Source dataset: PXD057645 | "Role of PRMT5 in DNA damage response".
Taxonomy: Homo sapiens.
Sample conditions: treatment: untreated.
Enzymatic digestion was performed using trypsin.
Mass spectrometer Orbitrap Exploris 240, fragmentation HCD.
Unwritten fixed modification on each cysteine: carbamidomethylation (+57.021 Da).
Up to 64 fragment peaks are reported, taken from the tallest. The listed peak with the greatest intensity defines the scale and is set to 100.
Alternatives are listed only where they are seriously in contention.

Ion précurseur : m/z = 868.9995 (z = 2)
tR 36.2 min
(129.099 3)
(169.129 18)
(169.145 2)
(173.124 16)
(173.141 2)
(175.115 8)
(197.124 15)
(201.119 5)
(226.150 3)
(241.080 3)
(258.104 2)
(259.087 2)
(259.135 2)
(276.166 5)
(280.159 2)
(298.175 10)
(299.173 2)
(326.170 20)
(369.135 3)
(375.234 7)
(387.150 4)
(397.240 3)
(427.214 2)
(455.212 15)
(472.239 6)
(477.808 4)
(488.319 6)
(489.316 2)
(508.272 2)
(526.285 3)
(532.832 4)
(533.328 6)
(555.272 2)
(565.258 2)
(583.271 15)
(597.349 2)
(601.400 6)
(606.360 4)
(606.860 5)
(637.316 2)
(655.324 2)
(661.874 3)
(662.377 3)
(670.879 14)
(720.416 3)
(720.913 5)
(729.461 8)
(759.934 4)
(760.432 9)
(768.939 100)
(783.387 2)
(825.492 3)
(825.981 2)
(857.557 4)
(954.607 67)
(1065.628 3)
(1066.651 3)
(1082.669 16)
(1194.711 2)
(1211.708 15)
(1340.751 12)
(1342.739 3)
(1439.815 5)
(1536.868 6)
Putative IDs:
- SLPVEEQPKQIIVTR, almost certain, 99%
Theoretical neutral mass: 1735.9832 Da
Intensity explained: 78%
Bonds covered: 12 of 14
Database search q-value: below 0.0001
Protein match: Pre-mRNA-processing-splicing factor 8 (PRPF8, Q6P2Q9)
Organism: Homo sapiens
Fragment ions: y2-NH3 (259.135); y2 (276.166); b3 (298.175); int. PVE (326.170); y3 (375.234); int. EEQ (387.150); b4 (397.240); int. PVEE (455.212); y8^2 (477.808); y4 (488.319); b5-H2O (508.272); b5 (526.285); y9-H2O^2 (532.832); y9-NH3^2 (533.328); int. PVEEQ (583.271); y10-H2O^2 (597.349); y5 (601.400); y10^2 (606.360); y10^2 isotope (606.860); b6-H2O (637.316); b6 (655.324); y11-H2O^2 (661.874); y11-H2O^2 isotope (662.377); y11^2 (670.879); y12^2 (720.416); y12^2 isotope (720.913); y6 (729.461); y13-H2O^2 (759.934); y13-NH3^2 (760.432); y13^2 (768.939); b7 (783.387); y7 (857.557); y8 (954.607); y9-NH3 (1065.628); y9 (1082.669); y10 (1211.708); y11 (1340.751); y12 (1439.815); y13 (1536.868)